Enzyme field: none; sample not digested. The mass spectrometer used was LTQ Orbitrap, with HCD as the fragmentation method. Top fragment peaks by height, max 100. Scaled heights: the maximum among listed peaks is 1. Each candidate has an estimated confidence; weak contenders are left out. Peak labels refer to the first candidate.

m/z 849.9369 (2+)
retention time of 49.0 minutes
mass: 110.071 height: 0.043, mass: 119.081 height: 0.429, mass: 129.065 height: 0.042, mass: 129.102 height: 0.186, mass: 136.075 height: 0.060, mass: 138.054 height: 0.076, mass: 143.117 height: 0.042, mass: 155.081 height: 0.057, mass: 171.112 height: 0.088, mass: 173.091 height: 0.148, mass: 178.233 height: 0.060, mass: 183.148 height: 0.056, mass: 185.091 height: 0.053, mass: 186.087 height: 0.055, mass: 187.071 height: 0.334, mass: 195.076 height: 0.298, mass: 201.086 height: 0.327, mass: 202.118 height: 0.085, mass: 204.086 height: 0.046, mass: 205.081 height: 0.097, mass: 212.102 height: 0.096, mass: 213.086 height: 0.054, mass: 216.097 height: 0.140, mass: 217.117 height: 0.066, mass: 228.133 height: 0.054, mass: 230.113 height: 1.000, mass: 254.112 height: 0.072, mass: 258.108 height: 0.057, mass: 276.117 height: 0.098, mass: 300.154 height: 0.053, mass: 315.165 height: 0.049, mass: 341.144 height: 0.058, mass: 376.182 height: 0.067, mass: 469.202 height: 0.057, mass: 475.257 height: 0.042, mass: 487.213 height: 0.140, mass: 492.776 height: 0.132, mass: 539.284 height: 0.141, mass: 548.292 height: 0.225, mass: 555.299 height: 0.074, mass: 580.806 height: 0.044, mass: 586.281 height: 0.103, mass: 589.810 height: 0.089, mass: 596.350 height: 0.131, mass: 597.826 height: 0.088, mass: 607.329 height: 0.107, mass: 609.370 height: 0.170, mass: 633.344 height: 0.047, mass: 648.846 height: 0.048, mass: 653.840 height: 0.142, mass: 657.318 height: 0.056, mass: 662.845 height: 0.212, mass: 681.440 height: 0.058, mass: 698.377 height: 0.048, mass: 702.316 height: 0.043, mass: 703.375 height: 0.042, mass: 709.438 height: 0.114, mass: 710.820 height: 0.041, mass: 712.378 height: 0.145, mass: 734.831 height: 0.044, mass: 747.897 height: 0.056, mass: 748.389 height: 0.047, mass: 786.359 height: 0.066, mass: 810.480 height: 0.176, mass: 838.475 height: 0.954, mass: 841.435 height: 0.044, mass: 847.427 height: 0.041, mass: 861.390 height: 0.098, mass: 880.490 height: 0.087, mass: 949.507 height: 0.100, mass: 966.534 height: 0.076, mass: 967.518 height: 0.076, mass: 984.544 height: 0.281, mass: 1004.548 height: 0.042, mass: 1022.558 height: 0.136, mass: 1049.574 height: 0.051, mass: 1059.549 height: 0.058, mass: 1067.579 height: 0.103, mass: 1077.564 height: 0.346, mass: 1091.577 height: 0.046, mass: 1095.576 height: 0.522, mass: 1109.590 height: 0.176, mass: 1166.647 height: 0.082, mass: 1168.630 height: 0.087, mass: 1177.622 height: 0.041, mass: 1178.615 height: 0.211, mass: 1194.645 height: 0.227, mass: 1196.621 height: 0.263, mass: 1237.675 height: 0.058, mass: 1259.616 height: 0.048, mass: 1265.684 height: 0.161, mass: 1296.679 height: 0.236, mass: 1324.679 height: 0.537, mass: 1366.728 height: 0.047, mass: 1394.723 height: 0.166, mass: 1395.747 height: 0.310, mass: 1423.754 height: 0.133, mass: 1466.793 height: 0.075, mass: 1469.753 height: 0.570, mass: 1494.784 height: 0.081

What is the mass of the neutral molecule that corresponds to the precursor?
Applying (m/z − 1.00728) × 2 yields 1697.859 Da.

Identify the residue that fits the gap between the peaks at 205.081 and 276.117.
The difference is 71.036, which corresponds to alanine (A), residue mass 71.037.

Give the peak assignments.
205.08 is y2 +EG; 276.12 is y3 +A; 861.39 is y9; 1259.62 is y12 +RIE; 1469.75 is y14 +PI; 230.11 is b2 +TQ; 596.35 is b5 +PIR; 709.44 is b6 +I; 838.48 is b7 +E; 1022.56 is b9 +PS; 1109.59 is b10 +S; 555.30 is b10++; 1196.62 is b11 +S; 1324.68 is b12 +Q; 662.85 is b12++; 1423.75 is b13 +V; 712.38 is b13++; 1494.78 is b14 +A; 747.90 is b14++; 187.07 is y2-H2O; 258.11 is y3-H2O; 212.10 is b2-H2O; 213.09 is b2-NH3; 1004.55 is b9-H2O; 1091.58 is b10-H2O; 1178.62 is b11-H2O; 589.81 is b11-H2O++; 653.84 is b12-H2O++; 703.38 is b13-H2O++; 202.12 is a2; 681.44 is a6; 810.48 is a7; 1168.63 is a11; 1296.68 is a12; 1395.75 is a13; 1466.79 is a14; 143.12 is internal-VA-CO; 171.11 is internal-VA; 173.09 is internal-AE-CO; 185.09 is internal-PS; 201.09 is internal-AE; 216.10 is internal-SQ; 228.13 is internal-QV; 300.15 is internal-VAE; 315.17 is internal-SQV; 487.21 is internal-PSSSQ; 586.28 is internal-PSSSQV; 609.37 is internal-PIRIE

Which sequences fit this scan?
TQPIRIEPSSSQVAEG
Certainty: 99%
Competing matches: nothing close